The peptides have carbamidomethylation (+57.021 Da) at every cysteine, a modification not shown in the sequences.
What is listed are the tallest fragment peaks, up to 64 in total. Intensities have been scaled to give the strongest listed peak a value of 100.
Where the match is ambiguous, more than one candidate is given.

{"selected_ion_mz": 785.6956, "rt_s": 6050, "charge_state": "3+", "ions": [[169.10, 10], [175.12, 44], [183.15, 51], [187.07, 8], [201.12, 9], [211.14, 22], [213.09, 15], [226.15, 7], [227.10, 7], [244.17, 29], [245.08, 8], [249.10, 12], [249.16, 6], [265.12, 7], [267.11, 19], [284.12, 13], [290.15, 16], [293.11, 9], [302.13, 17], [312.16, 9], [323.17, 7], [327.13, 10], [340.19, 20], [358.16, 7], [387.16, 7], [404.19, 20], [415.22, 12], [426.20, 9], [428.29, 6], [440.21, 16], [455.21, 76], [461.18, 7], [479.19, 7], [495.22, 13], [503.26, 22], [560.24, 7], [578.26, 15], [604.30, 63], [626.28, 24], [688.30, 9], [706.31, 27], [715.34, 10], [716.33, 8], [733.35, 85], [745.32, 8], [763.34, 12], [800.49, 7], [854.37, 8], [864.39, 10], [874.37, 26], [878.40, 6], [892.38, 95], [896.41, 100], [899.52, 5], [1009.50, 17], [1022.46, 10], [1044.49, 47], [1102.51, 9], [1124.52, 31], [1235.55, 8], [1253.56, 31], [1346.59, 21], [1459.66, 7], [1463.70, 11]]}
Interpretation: EHPDVQGEPIEDLYETVNDR
Confidence: 0.99
Chemical formula: C100H151N27O39; Matched intensity: 85%; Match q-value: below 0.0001; Species: Dicentrarchus labrax; Residues whose order the peaks leave open: E1-H2, P3-D4
Fragment matches: 896.41 y7, 892.38 b8, 733.35 y6, 455.21 int PIED, 604.30 y5, 183.15 int PI-CO, 175.12 y1, 1253.56 y10, 1124.52 y9, 706.31 b6, 874.37 b8-H2O, 626.28 int PDVQGE, 211.14 int PI, 503.26 y4, 1346.59 b12, 404.19 y3, 340.19 int EPI, 267.11 b2, 1009.50 y8, 290.15 y2, 440.21 int PDVQ, 578.26 b5, 213.09 int PD, 284.12 int GEP, 495.22 b9²⁺, 249.10 b2-H2O, 763.34 b7, 1463.70 y12, 715.34 y6-H2O, 864.39 a8, 312.16 int PDV, 1102.51 b10, 688.30 b6-H2O, 293.11 int YE, 201.12 int TV, 1235.55 y10-H2O, 716.33 y6-NH3, 745.32 b7-H2O, 245.08 int ED, 187.07 int GE, 265.12 int YE-CO, 387.16 y3-NH3, 560.24 b5-H2O, 358.16 int IED, 1459.66 b13, 227.10 int EP, 479.19 b4, 461.18 b4-H2O, 878.40 y7-H2O

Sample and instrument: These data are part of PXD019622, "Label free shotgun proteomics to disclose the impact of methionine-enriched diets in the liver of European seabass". Origin (species): Dicentrarchus labrax. Conditions of this sample: material: liver; time: 85 days of feeding. Protease used: trypsin. Acquisition instrument: Q Exactive.